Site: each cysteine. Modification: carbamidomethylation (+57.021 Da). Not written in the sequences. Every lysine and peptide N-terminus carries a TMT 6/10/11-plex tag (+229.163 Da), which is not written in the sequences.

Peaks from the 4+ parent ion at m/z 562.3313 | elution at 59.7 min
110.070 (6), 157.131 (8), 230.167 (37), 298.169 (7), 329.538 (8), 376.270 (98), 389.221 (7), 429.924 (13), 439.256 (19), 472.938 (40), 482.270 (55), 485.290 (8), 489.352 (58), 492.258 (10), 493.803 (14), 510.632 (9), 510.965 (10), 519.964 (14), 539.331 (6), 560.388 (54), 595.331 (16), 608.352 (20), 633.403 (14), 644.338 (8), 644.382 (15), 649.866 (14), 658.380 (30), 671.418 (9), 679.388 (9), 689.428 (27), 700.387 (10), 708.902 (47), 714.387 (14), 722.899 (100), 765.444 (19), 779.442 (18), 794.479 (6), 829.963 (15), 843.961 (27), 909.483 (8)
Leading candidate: QKRDLSEELEALK
Assignment confidence: near certain, 99%
Competing matches: none close
Mods: only the fixed ones
Theoretical neutral mass: 2245.3250 Da
Precursor error: -12.9 ppm
Explained intensity: 67%
From protein: Myosin-10 (Myh10, Q61879)
Protein's organism: Mus musculus
Explained peaks: y1 +K = 376.270; y2 +L = 489.352; y3 +A = 560.388; y4 +E = 689.428; b4++ = 493.803; b4+++ = 329.538; b7++ +LSE = 658.380; b7+++ = 439.256; b8++ +E = 722.899; b8+++ = 482.270; b9++ +L = 779.442; b9+++ = 519.964; b10++ +E = 843.961; y4-H2O = 671.418; b4-NH3++ = 485.290; b7-NH3++ = 649.866; b8-NH3++ = 714.387; intact tag = 230.167

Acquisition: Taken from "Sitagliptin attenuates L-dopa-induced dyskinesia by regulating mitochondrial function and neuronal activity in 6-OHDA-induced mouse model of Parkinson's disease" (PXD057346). Taxon: Mus musculus. Experimental condition: run type: fraction series; material: striatum; mixed conditions: vehicle + L-dopa and sitagliptin + L-dopa; fraction: fraction 01. enzyme=trypsin. The instrument in this experiment was Orbitrap Exploris 240; ions were fragmented by HCD.